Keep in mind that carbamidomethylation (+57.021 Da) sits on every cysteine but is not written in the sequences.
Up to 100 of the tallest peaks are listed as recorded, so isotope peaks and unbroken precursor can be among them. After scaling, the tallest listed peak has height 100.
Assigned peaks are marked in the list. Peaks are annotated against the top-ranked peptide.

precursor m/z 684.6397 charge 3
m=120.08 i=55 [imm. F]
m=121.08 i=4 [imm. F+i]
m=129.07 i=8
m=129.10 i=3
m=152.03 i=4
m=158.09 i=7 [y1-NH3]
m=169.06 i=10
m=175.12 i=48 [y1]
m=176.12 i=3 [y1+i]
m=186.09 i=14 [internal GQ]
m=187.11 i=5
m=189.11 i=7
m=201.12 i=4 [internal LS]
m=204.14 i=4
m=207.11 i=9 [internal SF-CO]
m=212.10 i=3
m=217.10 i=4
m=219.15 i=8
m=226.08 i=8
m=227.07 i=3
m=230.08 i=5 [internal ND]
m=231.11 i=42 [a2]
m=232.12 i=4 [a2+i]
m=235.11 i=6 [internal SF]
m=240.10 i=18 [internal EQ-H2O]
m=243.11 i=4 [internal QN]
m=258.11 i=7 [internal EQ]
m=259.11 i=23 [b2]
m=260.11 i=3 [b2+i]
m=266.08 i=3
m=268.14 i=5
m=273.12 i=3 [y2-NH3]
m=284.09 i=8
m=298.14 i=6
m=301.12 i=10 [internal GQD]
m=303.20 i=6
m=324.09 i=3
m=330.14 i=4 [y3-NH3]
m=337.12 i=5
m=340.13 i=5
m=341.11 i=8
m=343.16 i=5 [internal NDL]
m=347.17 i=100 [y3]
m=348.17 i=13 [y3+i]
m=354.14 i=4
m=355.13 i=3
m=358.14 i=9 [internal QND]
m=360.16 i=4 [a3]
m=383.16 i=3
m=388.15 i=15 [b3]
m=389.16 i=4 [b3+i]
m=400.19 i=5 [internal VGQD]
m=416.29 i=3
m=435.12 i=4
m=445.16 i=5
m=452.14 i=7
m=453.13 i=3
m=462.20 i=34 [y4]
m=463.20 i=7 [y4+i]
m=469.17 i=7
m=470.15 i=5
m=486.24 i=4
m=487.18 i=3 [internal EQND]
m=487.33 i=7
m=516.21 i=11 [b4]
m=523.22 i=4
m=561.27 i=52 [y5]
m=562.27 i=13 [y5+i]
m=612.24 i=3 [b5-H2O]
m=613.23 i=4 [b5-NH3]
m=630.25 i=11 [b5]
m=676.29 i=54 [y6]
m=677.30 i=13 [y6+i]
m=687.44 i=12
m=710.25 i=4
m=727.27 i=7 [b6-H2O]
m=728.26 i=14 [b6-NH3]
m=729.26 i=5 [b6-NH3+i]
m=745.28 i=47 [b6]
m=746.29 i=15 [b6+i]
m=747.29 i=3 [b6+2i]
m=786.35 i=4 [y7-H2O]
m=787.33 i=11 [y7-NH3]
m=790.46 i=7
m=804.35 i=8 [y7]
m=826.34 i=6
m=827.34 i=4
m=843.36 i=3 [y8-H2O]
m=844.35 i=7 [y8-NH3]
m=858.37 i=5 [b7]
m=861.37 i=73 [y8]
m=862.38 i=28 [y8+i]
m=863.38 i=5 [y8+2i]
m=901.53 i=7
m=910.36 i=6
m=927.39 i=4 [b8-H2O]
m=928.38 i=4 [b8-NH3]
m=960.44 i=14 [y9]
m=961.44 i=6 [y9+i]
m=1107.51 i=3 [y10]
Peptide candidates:
#1 [Gln->pyro-Glu]-QFEQNDLSFVGQDVDGDR (very strong, 99%)
Calculated monoisotopic mass: 2050.8868 Da
Share of listed intensity explained: 80%
Taxon: Homo sapiens
Neutral mass: 2050.897 Da
Residues whose order the peaks leave open: Q1-F2, G16-D17

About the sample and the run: The origin of the sample is Homo sapiens. Proteins were cut into peptides with trypsin. Fragment ions were generated by HCD.